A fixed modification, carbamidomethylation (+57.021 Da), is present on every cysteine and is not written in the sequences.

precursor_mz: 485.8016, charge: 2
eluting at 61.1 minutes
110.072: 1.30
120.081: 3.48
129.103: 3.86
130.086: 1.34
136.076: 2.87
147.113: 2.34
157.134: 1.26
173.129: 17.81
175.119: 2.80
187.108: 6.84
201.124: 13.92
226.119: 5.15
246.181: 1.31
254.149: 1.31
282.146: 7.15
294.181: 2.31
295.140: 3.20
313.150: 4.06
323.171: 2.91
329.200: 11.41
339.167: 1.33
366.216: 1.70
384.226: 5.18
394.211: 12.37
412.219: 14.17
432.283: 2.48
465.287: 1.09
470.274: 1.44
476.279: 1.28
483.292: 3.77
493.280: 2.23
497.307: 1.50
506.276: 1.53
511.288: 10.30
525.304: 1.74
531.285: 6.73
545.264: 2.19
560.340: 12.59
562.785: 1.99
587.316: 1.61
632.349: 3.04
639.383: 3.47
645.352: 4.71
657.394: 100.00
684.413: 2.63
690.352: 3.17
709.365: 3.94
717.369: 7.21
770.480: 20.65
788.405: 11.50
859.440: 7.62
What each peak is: y1 +K = 147.11, y2 +V = 246.18, y4 +SV = 432.28, y6 +GA = 560.34, y7 +P = 657.39, y7++ = 329.20, y8 +I = 770.48, b2 +TV = 201.12, y1-H2O = 129.10, y1-NH3 = 130.09, y7-H2O = 639.38, a2 = 173.13, int. SV = 187.11, int. PGA = 226.12, int. PGAS = 313.15, int. PGASV = 412.22, int. PGASVV = 511.29
Interpretation: TVIPGASVVK (very strong)
PTMs: none; Theoretical neutral mass: 969.5859 Da; Precursor error: +2.8 ppm; Explained intensity: 66%; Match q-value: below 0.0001; Source protein: SAG-related sequence SRS44 (BN1205_081610, B9QEX1); Position in protein: 1952-1961; Protein's organism: Toxoplasma gondii; Observed mass: 969.589 Da; Residues whose order the peaks leave open: T1-V2, G5-A6, S7-V8
Probably mixed in: LAAWVEQR [z=2] - y1 = 175.12, y4 = 531.29, y5 = 717.37, y6 = 788.41, y7 = 859.44

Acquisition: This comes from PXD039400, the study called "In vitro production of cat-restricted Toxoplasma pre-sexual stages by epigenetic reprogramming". Organisms in this study: Homo sapiens and Toxoplasma gondii RH. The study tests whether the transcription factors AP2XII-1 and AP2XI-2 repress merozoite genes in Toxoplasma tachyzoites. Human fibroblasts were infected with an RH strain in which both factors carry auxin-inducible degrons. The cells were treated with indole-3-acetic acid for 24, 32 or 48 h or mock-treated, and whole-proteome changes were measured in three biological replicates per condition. Sample conditions: strain: RH AP2XII-1 mAID / AP2XI-2 mAID; material: infected human foreskin fibroblast cells; genotype: AP2XII-1 and AP2XI-2 conditional double knockdown (auxin-inducible degron); treatment: indole-3-acetic acid (AP2 depletion); time: 48 h; medium: DMEM with 10% fetal bovine serum. Digest: trypsin. The mass spectrometer used for acquisition was Q Exactive HF.